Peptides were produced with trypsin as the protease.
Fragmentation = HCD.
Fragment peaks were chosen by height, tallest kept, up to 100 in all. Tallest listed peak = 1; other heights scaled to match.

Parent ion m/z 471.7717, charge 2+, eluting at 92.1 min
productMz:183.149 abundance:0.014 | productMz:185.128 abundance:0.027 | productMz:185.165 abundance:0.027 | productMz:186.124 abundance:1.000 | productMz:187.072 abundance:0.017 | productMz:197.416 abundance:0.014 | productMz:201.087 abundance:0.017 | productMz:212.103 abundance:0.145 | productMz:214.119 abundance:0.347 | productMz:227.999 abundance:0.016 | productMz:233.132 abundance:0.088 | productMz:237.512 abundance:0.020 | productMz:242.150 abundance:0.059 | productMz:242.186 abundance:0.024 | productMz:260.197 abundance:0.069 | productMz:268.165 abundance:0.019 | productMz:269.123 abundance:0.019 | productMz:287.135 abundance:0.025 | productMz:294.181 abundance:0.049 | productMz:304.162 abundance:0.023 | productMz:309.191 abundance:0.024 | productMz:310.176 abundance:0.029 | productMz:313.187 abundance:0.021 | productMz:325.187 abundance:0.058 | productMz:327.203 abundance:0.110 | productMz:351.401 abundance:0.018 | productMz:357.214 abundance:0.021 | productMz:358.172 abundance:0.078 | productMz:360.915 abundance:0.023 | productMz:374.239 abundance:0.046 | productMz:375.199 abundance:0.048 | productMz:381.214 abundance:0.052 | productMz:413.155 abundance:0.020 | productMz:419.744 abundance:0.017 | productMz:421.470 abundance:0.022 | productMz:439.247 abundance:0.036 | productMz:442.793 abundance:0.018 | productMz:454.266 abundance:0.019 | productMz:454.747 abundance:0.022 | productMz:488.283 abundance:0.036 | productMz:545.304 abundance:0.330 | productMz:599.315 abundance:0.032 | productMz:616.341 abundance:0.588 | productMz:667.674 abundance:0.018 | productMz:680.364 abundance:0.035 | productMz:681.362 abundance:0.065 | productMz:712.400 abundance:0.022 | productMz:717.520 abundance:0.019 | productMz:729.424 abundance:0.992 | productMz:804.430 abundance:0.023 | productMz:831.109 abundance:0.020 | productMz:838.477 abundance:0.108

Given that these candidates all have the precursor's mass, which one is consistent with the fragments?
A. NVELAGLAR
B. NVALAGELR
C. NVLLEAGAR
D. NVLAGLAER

Answer: D, NVLAGLAER. Number of matched b and y ions: 2 for A, 3 for B, 4 for C and 8 for D.

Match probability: 99%
Annotated peaks: 304.162 [y2] | 375.199 [y3] | 488.283 [y4] | 545.304 [y5] | 616.341 [y6] | 729.424 [y7] | 214.119 [b2] | 327.203 [b3] | 287.135 [y2-NH3] | 358.172 [y3-NH3] | 599.315 [y6-NH3] | 712.400 [y7-NH3] | 309.191 [b3-H2O] | 310.176 [b3-NH3] | 381.214 [b4-NH3] | 186.124 [a2] | 185.128 [int. LA] | 201.087 [int. AE] | 242.150 [int. LAG] | 313.187 [int. AGLA]